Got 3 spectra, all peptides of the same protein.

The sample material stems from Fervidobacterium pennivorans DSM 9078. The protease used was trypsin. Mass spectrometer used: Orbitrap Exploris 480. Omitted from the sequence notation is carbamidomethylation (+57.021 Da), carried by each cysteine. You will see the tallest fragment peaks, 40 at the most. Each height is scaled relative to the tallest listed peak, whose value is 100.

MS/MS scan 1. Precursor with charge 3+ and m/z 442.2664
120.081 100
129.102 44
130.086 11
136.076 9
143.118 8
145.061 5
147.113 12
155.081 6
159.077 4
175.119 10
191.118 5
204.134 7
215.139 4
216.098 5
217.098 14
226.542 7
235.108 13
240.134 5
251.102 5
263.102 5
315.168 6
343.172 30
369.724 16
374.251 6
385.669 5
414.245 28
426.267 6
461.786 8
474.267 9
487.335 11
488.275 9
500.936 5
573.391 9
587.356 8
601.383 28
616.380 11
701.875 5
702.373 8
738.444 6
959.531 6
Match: RIFALHLAAQGK
Posterior probability: 99%
Peak labels: imm(F) (120.081) | y1-H2O (129.102) | b5 (601.383) | b6^2 (369.724) | y1 (147.113) | y1-NH3 (130.086) | y5 (474.267) | a5 (573.391) | y6 (587.356) | b8^2 (461.786) | y2 (204.134) | b7^2 (426.267) | y3-NH3 (315.168) | b6 (738.444)

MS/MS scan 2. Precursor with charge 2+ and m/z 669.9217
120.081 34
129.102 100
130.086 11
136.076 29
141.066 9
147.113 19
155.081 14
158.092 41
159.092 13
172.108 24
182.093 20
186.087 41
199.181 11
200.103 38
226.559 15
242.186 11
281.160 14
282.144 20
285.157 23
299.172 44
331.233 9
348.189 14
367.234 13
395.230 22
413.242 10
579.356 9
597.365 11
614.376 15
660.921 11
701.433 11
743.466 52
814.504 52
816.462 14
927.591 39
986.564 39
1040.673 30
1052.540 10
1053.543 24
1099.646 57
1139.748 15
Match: QAVLLAPTTILAK
Posterior probability: 99%
Peak labels: y1-H2O (129.102) | y7 (743.466) | y8 (814.504) | b3 (299.172) | y9 (927.591) | b2 (200.103) | y10 (1040.673) | a2 (172.108) | b4-NH3 (395.230) | b3-NH3 (282.144) | b2-H2O (182.093) | y1 (147.113) | y11 (1139.748) | b3-H2O (281.160) | y1-NH3 (130.086) | internal-PTTILA (597.365) | parent-H2O^2 (660.921) | internal-PTTI (413.242) | y3 (331.233) | b6-NH3 (579.356)

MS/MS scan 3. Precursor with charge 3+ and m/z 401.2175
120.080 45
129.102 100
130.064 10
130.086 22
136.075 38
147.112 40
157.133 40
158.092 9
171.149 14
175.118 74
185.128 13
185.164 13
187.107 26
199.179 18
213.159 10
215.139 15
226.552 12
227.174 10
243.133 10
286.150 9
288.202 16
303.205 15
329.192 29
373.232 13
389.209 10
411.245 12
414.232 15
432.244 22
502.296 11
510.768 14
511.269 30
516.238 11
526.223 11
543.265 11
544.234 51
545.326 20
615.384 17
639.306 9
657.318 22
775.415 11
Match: EREEILEGVK
Posterior probability: 99%
Peak labels: y1-H2O (129.102) | b4 (544.234) | y1 (147.112) | y4 (432.244) | y1-NH3 (130.086) | b5 (657.318) | y5 (545.326) | y3 (303.205) | y4-H2O (414.232) | a4 (516.238) | b4-H2O (526.223) | b2 (286.150) | b5-H2O (639.306)

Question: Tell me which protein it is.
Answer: Transcription-repair-coupling factor (mfd, H9UEY5).

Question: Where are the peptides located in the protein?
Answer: RIFALHLAAQGK (47-58), QAVLLAPTTILAK (461-473), EREEILEGVK (501-510).

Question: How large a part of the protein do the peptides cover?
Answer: 4% of the protein: 35 of 929 residues.